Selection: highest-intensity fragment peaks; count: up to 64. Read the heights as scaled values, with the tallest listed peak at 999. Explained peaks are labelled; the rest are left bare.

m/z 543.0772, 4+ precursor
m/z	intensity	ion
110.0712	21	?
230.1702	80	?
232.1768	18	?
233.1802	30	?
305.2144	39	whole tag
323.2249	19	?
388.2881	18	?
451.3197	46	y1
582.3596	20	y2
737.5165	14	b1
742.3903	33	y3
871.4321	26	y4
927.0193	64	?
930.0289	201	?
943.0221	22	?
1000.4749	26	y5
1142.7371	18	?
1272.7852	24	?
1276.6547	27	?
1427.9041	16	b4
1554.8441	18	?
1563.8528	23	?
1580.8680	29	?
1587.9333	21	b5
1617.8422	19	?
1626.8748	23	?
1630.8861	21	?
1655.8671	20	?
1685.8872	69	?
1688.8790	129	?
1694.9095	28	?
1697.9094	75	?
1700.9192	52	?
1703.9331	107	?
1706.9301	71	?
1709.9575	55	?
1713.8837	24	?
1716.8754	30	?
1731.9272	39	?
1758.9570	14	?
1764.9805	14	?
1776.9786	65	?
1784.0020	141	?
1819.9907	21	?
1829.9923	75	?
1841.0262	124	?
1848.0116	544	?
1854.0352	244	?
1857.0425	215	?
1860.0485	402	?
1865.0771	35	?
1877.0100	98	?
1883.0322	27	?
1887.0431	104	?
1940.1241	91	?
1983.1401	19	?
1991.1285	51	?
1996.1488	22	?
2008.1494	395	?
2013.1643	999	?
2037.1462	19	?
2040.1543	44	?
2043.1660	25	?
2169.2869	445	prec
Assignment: (+304.21)-K(+304.21)K(+304.21)EEC(+57.02)MK(+304.21)
Certainty: 90%
Also possible: n/a
PTMs: a TMTpro tag on the N-terminus, a TMTpro tag on K1, a TMTpro tag on K2, carbamidomethylation on C5 and a TMTpro tag on K7
Error: -0.3 ppm
Bonds covered: 6 of 6
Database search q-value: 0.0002
Protein match: Structural maintenance of chromosomes protein 3 (Smc3, P97690)
Protein's organism: Rattus norvegicus
Residues the ladder does not order: none

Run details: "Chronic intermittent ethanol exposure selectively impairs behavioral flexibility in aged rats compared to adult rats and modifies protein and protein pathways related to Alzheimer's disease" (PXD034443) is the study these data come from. The sample was taken from Rattus norvegicus. Sample details: material: hippocampus; time: young adult (8 weeks old at start); tmt mix: ethanol gavage and water gavage rats; fraction: 13. Proteins were digested with trypsin. Mass spectrometer: Q Exactive HF.